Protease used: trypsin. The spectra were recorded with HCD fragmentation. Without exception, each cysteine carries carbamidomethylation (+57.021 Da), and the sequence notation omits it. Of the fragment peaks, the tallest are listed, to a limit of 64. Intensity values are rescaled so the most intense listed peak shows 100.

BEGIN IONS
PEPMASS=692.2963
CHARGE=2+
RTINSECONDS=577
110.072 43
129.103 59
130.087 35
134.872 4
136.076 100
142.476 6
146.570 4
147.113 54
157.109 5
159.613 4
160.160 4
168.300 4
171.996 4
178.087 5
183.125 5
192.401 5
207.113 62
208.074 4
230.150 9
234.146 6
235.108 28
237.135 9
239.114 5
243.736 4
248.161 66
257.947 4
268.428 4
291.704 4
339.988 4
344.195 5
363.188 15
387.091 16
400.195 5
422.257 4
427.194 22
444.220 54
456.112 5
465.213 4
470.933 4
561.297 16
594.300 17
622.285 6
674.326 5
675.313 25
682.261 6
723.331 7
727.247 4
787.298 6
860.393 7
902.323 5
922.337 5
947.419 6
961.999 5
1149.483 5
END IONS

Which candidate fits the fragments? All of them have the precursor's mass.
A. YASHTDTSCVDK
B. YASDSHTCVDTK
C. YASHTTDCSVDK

B

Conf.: 99%
Peak assignments: 136.076: immonium Y | 248.161: y2 | 207.113: a2 | 129.103: y1-H2O | 147.113: y1 | 110.072: immonium H | 130.087: y1-NH3 | 235.108: b2 | 363.188: y3 | 230.150: y2-H2O | 723.331: y6 | 860.393: y7 | 947.419: y8 | 622.285: y5 | 1149.483: y10 | 922.337: b8 | 239.114: internal-HT | 465.213: y8-H2O++